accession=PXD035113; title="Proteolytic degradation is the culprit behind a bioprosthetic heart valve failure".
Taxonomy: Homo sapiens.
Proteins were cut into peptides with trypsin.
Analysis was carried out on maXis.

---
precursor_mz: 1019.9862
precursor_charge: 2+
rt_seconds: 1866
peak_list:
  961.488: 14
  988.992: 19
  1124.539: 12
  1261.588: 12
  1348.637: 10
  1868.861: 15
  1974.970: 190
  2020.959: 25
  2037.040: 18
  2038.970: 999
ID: AVGSGATFSHYYYM(ox)ILSR
Certainty: fairly confident
Mods: oxidation on M14
Formula: C93H135N23O27S
Matched intensity: 81%
Bonds covered: 5 of 17
Neutral mass: 2037.958 Da
Order not shown by the fragments: A1-V2, G3-F8, Y12-R18
Explained peaks: {"y7": 961.488, "y8": 1124.539, "y9": 1261.588, "y10": 1348.637, "y16": 1868.861, "precursor": 2038.970}